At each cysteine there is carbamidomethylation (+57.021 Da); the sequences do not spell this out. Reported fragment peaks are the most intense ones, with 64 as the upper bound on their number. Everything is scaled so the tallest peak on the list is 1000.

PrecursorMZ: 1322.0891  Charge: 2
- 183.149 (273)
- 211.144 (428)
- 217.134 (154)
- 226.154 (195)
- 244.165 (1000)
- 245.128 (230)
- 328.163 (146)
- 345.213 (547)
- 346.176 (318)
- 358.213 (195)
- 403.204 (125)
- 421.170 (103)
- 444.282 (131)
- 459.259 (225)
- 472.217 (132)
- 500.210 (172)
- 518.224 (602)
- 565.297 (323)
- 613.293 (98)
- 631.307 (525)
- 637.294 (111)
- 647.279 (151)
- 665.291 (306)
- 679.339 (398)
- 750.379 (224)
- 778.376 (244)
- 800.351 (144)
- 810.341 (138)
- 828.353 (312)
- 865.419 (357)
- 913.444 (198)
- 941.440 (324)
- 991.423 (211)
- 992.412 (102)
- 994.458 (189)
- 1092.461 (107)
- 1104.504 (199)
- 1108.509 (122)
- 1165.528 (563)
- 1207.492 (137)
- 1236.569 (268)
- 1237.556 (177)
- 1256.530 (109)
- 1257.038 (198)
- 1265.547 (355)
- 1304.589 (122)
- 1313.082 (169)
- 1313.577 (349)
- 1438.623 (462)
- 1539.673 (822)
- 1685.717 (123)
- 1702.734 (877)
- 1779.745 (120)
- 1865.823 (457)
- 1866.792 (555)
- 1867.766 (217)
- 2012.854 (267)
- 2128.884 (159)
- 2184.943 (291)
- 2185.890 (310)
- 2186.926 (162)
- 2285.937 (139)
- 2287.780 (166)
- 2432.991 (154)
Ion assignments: y2 +PK at 244.165; y3 +T at 345.213; y5 +GY at 565.297; y6 +N at 679.339; y7 +W at 865.419; y8 +E at 994.458; y9 +N at 1108.509; y10 +G at 1165.528; y11 +A at 1236.569; y13 +DS at 1438.623; y14 +T at 1539.673; y15 +Y at 1702.734; y17 +FY at 2012.854; y20 +TGD at 2285.937; y22++ +PF at 1265.547; b2 +IP at 211.144; b3 +F at 358.213; b4 +T at 459.259; b6 +GD at 631.307; b7 +F at 778.376; b8 +Y at 941.440; b9 +Y at 1104.504; y2-H2O at 226.154; y15-NH3 at 1685.717; y22-H2O++ at 1256.530; y22-NH3++ at 1257.038; b6-H2O at 613.293; a2 at 183.149; a7 at 750.379; a8 at 913.444; parent-H2O++ at 1313.082; parent-NH3++ at 1313.577; int PF-CO at 217.134; int PF at 245.128; int PFT-H2O at 328.163; int PFT at 346.176; int FTGD at 421.170; int PFTGD at 518.224; int PFTGDF at 665.291
Suggested sequence: IPFTGDFYYTDSAGNEWNGYTPK, 99%
PTMs: none
Chemical formula: C123H163N27O39
Source protein: N/a (Esi_0071_0117, D7G662)
Taxon: Ectocarpus siliculosus
Residues the ladder does not order: G5-D6, D11-S12, G19-Y20, P22-K23

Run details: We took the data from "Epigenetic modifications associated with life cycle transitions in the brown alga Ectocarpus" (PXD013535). Sample from Ectocarpus siliculosus. Protein digestion was performed with trypsin. The instrument was Q Exactive HF-X, and the fragmentation method was HCD.